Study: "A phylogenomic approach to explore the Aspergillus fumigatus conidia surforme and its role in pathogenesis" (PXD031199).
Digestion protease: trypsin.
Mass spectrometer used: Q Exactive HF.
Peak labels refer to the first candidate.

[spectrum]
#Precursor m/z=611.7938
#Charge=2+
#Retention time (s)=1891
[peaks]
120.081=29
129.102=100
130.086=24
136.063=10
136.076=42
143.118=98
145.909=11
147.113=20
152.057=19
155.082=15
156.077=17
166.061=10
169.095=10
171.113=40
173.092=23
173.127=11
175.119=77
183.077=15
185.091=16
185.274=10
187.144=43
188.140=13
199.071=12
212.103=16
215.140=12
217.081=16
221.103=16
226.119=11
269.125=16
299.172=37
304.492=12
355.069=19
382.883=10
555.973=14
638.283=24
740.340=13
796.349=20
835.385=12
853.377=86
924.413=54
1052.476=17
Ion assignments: 120.081: imm F, 143.118: a2, 171.113: b2, 175.119: y1, 299.172: b3, 638.283: y5, 796.349: y7, 853.377: y8, 924.413: y9, 1052.476: y10
Likeliest peptide: GIQAGGTSNFDR
Estimated probability: 0.99
Modifications: none; Formula: C50H79N17O19; Calculated mass: 1221.5738 Da; Precursor error: -0.6 ppm; Explained intensity: 45%; Measured neutral mass: 1221.573 Da